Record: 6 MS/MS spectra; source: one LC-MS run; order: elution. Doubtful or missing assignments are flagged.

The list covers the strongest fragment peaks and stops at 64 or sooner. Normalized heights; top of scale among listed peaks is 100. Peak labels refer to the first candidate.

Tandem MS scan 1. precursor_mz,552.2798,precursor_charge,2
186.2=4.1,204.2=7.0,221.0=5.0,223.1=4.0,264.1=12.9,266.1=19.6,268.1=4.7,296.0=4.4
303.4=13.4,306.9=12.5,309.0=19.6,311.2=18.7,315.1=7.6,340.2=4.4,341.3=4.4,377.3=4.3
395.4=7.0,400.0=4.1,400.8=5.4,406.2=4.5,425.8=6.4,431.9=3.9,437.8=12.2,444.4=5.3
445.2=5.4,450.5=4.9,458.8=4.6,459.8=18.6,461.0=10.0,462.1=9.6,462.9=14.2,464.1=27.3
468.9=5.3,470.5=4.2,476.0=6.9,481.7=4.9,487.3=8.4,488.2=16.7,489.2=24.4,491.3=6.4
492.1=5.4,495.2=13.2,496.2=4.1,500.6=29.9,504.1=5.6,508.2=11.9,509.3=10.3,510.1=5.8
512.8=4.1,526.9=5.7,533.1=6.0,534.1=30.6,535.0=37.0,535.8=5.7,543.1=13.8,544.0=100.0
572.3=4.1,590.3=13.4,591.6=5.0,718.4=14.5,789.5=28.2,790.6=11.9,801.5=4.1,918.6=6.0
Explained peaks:
303.4: y2
489.2: y4
590.3: y5
718.4: y6
789.5: y7
395.4: y7 2+
918.6: y8
459.8: y8 2+
495.2: y9 2+
186.2: b2
315.1: b3
572.3: y5-H2O
543.1: parent-H2O 2+
790.6: y7 M+1
Match: NAEAQTGERK (0.98)

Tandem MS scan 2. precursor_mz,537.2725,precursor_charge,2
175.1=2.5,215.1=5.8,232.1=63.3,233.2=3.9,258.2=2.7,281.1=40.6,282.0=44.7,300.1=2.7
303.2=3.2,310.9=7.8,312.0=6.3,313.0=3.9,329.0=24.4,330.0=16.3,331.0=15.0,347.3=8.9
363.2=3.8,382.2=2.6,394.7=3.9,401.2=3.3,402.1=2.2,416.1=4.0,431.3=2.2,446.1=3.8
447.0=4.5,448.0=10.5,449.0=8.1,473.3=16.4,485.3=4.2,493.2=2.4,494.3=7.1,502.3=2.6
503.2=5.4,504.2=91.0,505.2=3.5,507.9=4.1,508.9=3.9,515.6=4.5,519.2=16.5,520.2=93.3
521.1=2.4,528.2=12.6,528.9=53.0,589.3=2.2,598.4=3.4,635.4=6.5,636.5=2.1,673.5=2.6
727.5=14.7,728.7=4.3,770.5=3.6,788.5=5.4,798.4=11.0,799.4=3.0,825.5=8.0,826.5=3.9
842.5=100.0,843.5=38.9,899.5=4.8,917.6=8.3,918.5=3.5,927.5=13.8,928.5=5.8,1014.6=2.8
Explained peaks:
175.1: y1
232.1: y2
347.3: y3
589.3: y5
788.5: y7
917.6: y8
485.3: b4
598.4: b5
727.5: b6
842.5: b7
770.5: y7-H2O
825.5: b7-NH3
258.2: a2
528.2: parent-H2O 2+
826.5: b7-NH3 M+1
843.5: b7 M+1
918.5: y8 M+1
Match: REAQLEDGR (0.95)

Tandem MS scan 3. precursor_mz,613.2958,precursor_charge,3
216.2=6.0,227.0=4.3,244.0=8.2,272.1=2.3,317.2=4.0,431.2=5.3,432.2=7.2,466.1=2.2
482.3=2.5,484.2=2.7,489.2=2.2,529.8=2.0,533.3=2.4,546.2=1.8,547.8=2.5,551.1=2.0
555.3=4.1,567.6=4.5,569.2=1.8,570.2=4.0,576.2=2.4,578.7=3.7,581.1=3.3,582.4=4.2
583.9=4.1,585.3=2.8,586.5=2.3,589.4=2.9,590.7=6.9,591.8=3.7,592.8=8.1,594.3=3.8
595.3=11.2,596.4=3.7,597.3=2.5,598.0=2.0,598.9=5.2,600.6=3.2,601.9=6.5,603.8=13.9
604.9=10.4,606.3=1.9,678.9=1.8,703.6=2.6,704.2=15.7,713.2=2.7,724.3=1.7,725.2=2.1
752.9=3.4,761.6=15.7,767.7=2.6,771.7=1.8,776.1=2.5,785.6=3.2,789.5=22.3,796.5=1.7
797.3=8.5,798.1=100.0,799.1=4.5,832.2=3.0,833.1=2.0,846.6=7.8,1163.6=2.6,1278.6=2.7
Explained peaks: -
Match: no confident match

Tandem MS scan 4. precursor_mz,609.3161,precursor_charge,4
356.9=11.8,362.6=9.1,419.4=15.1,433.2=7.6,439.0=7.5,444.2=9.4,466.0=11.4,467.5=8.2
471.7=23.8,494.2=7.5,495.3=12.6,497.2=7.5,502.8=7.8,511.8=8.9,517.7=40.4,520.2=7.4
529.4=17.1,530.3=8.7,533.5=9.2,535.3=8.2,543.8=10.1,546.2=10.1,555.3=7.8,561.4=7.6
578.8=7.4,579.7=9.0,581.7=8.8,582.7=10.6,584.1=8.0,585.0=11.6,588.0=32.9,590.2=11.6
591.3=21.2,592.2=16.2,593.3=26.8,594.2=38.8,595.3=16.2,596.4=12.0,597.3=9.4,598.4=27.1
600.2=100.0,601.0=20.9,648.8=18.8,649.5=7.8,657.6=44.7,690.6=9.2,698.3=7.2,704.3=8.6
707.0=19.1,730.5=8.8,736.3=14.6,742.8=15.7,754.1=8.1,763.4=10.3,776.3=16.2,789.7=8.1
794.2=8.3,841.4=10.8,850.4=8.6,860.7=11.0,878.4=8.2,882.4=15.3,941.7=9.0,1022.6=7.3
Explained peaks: -
Match: unidentified

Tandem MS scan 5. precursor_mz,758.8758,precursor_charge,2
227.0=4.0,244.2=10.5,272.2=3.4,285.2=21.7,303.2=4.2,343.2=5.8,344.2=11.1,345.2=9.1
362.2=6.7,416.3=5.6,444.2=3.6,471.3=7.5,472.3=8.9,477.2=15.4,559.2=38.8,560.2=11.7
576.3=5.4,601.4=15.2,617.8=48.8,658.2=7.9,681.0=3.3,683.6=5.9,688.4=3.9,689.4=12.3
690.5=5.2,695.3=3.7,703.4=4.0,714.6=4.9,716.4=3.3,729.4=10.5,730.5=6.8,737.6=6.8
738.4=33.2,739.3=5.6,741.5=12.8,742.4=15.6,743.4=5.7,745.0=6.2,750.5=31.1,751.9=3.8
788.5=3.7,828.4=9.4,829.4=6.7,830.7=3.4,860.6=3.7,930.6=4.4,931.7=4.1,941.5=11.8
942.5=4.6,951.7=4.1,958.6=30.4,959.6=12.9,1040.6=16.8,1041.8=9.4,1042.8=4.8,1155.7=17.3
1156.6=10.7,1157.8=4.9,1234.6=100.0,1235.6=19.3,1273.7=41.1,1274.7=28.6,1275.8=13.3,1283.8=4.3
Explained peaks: -
Match: no peptide assigned

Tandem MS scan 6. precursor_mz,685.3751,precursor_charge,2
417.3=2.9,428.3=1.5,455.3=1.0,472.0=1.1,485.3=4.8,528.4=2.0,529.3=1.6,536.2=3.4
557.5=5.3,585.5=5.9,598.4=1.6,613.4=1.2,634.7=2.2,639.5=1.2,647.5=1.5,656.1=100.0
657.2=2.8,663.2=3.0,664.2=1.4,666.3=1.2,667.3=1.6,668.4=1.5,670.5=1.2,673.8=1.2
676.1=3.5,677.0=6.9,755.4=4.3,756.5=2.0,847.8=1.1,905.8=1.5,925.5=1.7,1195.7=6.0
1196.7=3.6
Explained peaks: -
Match: not identified

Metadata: Sample species: Acidithiobacillus caldus. Sample conditions: strain: DSM 8584; genome: GCF_000175575.2; setting: axenic continuous culture, 38 °C; medium: Mackintosh basal salt medium with 5 mM potassium tetrathionate, pH 2.0. The digestion used trypsin. Tandem mass spectra were obtained on LTQ Orbitrap Elite by means of CID fragmentation. MS2 resolution: low (0.5 m/z tolerance).